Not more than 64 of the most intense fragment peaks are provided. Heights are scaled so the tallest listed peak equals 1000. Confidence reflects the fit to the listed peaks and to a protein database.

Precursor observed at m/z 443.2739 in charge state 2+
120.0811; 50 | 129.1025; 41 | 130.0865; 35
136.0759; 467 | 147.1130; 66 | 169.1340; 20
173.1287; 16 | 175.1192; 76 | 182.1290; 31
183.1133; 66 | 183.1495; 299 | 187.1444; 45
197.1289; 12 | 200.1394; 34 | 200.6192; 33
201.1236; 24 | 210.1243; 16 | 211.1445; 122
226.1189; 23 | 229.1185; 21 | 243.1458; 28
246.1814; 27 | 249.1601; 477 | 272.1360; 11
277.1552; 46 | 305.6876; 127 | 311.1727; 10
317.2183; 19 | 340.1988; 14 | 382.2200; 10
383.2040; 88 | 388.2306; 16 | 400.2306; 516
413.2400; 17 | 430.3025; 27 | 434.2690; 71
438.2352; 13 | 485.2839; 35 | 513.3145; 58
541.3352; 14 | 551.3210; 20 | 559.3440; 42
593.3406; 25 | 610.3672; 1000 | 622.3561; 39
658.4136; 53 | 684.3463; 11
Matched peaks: y1 (147.1130), y2 (246.1814), y3 (317.2183), y4 (430.3025), y5 (559.3440), y6 (658.4136), y1-18 (129.1025), y1-17 (130.0865), y5-18 (541.3352), b2-18 (210.1243), b4-18 (438.2352), b5-18 (551.3210), b6-18 (622.3561), a2 (200.1394), parent-18(2+) (434.2690)
Top candidate: QVVELAVK
How sure: probable
Modifications: none; Elemental formula: C40H72N10O12; Error: +0.1 ppm; Share of listed intensity explained: 12%; Bond coverage: 6 of 7; Protein match: Citron Rho-interacting kinase (CIT, O14578); Protein's organism: Homo sapiens; Precursor neutral mass: 884.533 Da; Stretches of unproven order: Q1-V2

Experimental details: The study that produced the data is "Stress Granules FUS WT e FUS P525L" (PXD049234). The material is from Homo sapiens. The study characterises the protein content of stress granules in a neural human cell model carrying wild-type FUS or the ALS-linked FUS P525L mutant. Stress granules induced by arsenite were immunoprecipitated through GFP-tagged G3BP1, with beads-only controls, in triplicate. Conditions of this sample: material: stress granule immunoprecipitate; genotype: FUS P525L; treatment: anti-GFP pull-down (GFP-G3BP1); stress: sodium arsenite 0.5 mM. Proteolysis: trypsin. The instrument in this experiment was Orbitrap Exploris 480; ions were fragmented by HCD.